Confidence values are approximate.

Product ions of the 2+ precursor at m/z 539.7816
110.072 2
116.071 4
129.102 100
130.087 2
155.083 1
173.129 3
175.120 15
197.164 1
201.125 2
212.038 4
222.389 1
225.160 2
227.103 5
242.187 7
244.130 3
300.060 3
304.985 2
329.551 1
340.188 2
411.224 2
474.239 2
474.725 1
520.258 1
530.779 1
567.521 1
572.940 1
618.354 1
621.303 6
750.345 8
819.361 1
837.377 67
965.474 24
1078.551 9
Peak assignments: [(175.120, "y1 +R"), (520.258, "y4 +MVD"), (621.303, "y5 +T"), (750.345, "y6 +E"), (837.377, "y7 +S"), (965.474, "y8 +K"), (242.187, "b2 +IK"), (819.361, "y7-H2O"), (474.239, "y8-H2O++"), (474.725, "y8-NH3++"), (225.160, "b2-NH3"), (530.779, "prec-H2O++"), (1078.551, "prec")]
Call: IKSETMVDR
Confidence: firm
Chemical formula: C44H79N13O16S | Theoretical neutral mass: 1077.5488 Da | Precursor error: -0.2 ppm | Explained intensity: 50% | Cleavages seen: 6 of 8 | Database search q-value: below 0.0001 | Observed mass: 1077.549 Da | Order taken from the database: M6-D8

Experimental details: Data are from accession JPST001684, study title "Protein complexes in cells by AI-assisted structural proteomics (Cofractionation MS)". The origin of the sample is Bacillus subtilis subsp. subtilis str. 168. Recorded for this sample: strain: 168. Peptides were generated by digestion with trypsin. Recorded on Q Exactive.